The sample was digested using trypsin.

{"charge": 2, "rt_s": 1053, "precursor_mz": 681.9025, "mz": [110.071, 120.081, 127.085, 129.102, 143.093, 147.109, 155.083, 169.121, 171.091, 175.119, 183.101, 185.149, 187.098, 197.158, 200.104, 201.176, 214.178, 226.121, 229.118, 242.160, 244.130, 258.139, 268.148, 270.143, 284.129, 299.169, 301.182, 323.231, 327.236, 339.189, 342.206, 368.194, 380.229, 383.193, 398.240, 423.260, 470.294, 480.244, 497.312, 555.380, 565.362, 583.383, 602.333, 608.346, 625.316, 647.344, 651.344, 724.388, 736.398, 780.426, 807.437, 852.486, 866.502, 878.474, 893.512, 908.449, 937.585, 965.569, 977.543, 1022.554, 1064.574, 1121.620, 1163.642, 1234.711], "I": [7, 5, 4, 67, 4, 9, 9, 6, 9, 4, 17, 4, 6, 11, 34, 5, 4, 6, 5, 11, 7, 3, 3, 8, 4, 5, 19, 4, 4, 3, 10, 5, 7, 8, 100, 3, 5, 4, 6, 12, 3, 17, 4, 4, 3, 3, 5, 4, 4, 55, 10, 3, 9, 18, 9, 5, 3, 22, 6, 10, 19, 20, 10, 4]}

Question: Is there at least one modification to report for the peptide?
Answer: Modifications to report: none.

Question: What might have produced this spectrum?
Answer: {"KIVEIPGEVPPGK": "firm, 99%"}

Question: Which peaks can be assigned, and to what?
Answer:
129.102 y1-H2O
155.083 internal-PG
229.118 internal-VE
380.229 y4-H2O
383.193 internal-PGEV
398.240 y4
470.294 b4
480.244 internal-PGEVP
497.312 y5
583.383 b5
608.346 y6-H2O
780.426 y8
866.502 b8
893.512 y9
965.569 b9
1022.554 y10
1121.620 y11
1234.711 y12
Probable second peptide in the scan: AQVSVAAQNAYLK (2+), giving b2 200.104, y3 423.260, y6 736.398, y7 807.437, y8 878.474, y9 977.543, y10 1064.574, y11 1163.642